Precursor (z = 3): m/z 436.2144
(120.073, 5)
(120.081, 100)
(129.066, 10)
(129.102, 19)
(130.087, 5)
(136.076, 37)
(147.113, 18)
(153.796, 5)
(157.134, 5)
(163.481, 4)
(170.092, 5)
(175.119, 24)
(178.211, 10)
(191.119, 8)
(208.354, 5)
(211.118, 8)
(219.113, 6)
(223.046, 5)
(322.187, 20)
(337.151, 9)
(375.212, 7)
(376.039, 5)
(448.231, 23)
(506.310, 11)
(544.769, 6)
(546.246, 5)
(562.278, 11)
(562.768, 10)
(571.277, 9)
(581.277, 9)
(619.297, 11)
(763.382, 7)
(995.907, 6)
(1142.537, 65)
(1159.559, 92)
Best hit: FARPESGNSWR
Conf.: confident, 99%
Modified residues: none
Elemental formula: C57H83N19O17
Precursor mass error: -0.0 ppm
Bonds covered: 7 of 10
Source protein: Regulatory-associated protein of mTOR isoform X1 (LOC113508095, A0A7E5X127)
Location: 881-891
Organism: Trichoplusia ni
Residues whose order the peaks leave open: P4-S6, S9-W10
Fragment ions: immonium F at 120.081, y1 at 175.119, a2 at 191.119, b2 at 219.113, b3 at 375.212, y3 at 448.231, y9++ at 544.769, y4 at 562.278, y10-H2O++ at 571.277, y5 at 619.297, y10-NH3 at 1142.537, y10 at 1159.559

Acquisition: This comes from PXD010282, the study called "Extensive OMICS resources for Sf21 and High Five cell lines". The study covers Spodoptera frugiperda and Trichoplusia ni. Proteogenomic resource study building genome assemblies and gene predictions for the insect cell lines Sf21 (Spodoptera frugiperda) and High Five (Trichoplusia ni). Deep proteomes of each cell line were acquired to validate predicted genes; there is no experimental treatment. Sample conditions: strain: High Five; material: cells; extract: tryptic peptides, high pH reversed-phase prefractionated; method: MaxQuant Andromeda peak list, HCD FTMS. Digestion of the proteins employed trypsin. Processing: isotope clusters collapsed and converted to charge 1; other peaks left as measured.